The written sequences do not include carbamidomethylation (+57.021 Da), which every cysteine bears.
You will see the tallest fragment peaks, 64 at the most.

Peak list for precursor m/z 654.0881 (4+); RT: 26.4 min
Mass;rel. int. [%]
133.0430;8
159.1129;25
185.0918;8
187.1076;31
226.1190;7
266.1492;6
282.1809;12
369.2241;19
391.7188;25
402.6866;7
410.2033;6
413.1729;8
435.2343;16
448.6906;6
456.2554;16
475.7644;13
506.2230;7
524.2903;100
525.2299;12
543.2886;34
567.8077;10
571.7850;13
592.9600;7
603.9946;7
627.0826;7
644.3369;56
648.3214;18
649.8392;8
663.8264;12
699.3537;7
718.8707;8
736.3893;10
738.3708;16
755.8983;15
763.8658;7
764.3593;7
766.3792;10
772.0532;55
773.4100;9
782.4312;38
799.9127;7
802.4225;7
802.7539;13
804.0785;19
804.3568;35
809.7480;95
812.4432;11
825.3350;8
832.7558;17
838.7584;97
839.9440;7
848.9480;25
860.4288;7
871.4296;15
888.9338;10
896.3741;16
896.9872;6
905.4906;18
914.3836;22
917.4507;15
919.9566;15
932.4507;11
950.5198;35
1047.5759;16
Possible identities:
#1 VSLTTRPSESKTPSPQLCTSSPPR | 99%
Modified residues: only the fixed ones; Elemental formula: C109H185N33O39S; Calculated monoisotopic mass: 2612.3228 Da; Bonds covered: 12 of 23; Precursor neutral mass: 2612.323 Da; Stretches of unproven order: T5-T12, P13-S14, P15-Q16, P22-R24
Identified fragments:
- y3 +PPR, 369.2241
- y4 +S, 456.2554
- y5 +S, 543.2886
- y6 +T, 644.3369
- y7^2 +C, 402.6866
- y8 +L, 917.4507
- y10^2 +PQ, 571.7850
- y12^2 +PS, 663.8264
- y20^3, 738.3708
- y21^3 +T, 772.0532
- y22^3 +L, 809.7480
- y23^3 +S, 838.7584
- b2 +VS, 187.1076
- b14^2, 736.3893
- b16^2 +PQ, 848.9480
- b17^2 +L, 905.4906
- b17^3, 603.9946
- b3-H2O, 282.1809
- b16-H2O^2, 839.9440
- a2, 159.1129
- internal-PS, 185.0918
- internal-PQ, 226.1190
- internal-PSPQ, 410.2033
- immonium C(cam), 133.0430

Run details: Recorded for this sample: run type: standard. Fragmentation by HCD. Sample: chemically synthesised peptides.